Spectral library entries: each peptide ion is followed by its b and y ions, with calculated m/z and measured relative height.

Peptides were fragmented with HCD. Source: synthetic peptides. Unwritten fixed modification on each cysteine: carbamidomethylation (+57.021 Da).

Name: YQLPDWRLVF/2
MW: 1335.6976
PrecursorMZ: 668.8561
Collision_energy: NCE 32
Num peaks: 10
166.086 12 y1
292.129 100 b2
405.213 8 b3
466.753 16 y7 2+
523.295 2 y8 2+
534.340 3 y4
720.419 63 y5
835.446 9 y6
932.499 100 y7
1045.583 34 y8

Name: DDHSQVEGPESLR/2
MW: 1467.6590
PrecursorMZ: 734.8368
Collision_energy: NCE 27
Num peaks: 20
175.119 19 y1
288.203 4 y2
368.120 63 b3
375.235 14 y3
455.152 38 b4
583.211 42 b5
601.330 16 y5
619.810 100 y11 2+
658.352 87 y6
677.323 33 y12 2+
682.279 48 b6
787.394 85 y7
811.322 31 b7
868.343 7 b8
886.463 56 y8
1014.521 45 y9
1094.438 5 b10
1101.553 71 y10
1181.471 2 b11
1294.555 3 b12

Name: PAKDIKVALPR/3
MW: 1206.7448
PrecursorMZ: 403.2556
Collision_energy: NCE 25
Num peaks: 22
169.097 9 b2
175.119 3 y1
272.172 14 y2
278.184 6 y5 2+
297.192 8 b3
327.203 41 b6 2+
342.232 22 y6 2+
376.737 33 b7 2+
385.256 20 y3
398.774 62 y7 2+
412.219 66 b4
412.255 6 b8 2+
456.293 100 y4
468.797 3 b9 2+
520.335 23 y9 2+
525.303 12 b5
555.361 92 y5
555.853 42 y10 2+
653.398 5 b6
683.456 6 y6
796.540 3 y7
911.567 3 y8

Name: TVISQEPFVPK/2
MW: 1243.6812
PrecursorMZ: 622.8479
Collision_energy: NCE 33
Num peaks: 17
147.113 10 y1
201.123 100 b2
244.166 92 y2
294.181 2 y5 2+
314.207 8 b3
343.234 11 y3
401.239 2 b4
422.732 1 y7 2+
466.248 1 y8 2+
490.302 2 y4
529.298 1 b5
587.355 47 y5
658.341 3 b6
716.398 14 y6
844.456 11 y7
931.488 63 y8
1044.572 42 y9